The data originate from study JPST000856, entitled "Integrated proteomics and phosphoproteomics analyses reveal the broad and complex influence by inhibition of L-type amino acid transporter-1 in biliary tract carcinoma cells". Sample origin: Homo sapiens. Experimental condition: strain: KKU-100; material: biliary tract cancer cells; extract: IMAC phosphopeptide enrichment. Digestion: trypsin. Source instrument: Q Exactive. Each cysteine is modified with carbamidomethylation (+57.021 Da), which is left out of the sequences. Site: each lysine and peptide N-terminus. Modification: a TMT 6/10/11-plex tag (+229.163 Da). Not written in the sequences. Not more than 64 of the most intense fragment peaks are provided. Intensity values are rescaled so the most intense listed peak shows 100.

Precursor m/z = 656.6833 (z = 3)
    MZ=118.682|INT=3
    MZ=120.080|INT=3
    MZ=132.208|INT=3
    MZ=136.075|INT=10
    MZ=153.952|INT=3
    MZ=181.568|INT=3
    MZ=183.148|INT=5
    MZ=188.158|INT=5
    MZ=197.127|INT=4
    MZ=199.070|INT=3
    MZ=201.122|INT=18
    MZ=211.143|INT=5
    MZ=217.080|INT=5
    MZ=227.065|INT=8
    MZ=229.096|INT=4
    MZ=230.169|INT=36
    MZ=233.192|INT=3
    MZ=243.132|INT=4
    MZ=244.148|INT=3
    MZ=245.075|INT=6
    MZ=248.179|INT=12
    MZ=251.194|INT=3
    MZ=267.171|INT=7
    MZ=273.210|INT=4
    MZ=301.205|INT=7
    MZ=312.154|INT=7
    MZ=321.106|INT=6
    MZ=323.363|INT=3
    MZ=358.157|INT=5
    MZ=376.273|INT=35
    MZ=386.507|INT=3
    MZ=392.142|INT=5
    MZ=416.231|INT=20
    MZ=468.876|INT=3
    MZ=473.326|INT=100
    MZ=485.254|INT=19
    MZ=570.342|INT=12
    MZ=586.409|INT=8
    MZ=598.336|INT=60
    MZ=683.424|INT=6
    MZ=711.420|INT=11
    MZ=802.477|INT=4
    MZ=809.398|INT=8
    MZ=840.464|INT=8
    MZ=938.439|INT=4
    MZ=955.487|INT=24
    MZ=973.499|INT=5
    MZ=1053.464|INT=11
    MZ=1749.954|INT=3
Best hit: ADS[Phospho]LLEDITDIPK (confidence 99%)
PTMs: phosphorylation on S3
Elemental formula: C78[13C]8H145N16[15N]2O31P
Precursor error: +0.6 ppm
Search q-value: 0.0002
Order not shown by the fragments: S3-L5, T9-D10
Peak assignments:
183.148 → internal IP-CO
199.070 → internal TD-H2O
211.143 → internal IP
217.080 → internal TD
227.065 → internal ED-H2O
230.169 → intact tag
243.132 → internal LE
245.075 → internal ED
273.210 → a1+
301.205 → b1+
358.157 → internal LED
376.273 → y1+
416.231 → b2+
473.326 → y2+
485.254 → b3-H3PO4+
586.409 → y3+
598.336 → b4-H3PO4+
683.424 → y4-H2O+
711.420 → b5-H3PO4+
802.477 → y5+
809.398 → b5+
840.464 → b6-H3PO4+
938.439 → b6+
955.487 → b7-H3PO4+
1053.464 → b7+